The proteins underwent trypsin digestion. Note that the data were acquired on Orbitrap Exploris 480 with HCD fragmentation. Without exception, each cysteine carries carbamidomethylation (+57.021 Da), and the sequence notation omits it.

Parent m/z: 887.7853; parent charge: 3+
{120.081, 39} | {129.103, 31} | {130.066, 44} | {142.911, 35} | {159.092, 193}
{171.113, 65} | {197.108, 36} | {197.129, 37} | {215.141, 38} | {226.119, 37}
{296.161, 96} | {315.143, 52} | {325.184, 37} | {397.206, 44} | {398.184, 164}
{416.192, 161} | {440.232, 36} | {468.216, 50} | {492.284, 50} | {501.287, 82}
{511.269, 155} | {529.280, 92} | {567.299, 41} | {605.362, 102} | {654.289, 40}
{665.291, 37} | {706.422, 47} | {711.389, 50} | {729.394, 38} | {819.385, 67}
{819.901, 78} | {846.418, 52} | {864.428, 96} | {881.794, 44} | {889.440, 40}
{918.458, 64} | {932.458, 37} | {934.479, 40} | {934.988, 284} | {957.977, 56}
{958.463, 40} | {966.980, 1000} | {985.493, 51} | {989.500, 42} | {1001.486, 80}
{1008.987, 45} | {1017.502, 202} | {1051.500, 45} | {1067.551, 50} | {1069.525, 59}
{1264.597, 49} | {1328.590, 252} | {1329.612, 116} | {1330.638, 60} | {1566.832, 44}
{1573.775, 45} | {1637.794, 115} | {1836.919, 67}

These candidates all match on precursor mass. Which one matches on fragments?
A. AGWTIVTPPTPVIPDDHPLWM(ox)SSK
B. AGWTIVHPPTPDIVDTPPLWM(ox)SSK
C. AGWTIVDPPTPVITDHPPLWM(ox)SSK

Selected: A, AGWTIVTPPTPVIPDDHPLWM(ox)SSK. b and y ions matched in the spectrum: 13 for A, 7 for B and 7 for C.

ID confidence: 99%
Explained peaks: y17++ (966.980), y11+ (1328.590), y18++ (1017.502), imm W (159.092), b4-H2O+ (398.184), b4+ (416.192), b5-H2O+ (511.269), y14+ (1637.794), int. PPTPVI (605.362), y7+ (864.428), int. TPP (296.161), b5+ (529.280), y8+ (1001.486), y16++ (918.458), y17-H2O++ (957.977), y7-H2O+ (846.418), b3+ (315.143), int. PPTPV (492.284), b7-H2O+ (711.389), y4+ (468.216), y11-CH4SO+ (1264.597), y18-NH3++ (1008.987), int. TPPT (397.206), y5+ (654.289), y17-NH3++ (958.463), int. TI (215.141), b7+ (729.394), int. PV (197.129), y1-H2O+ (129.103)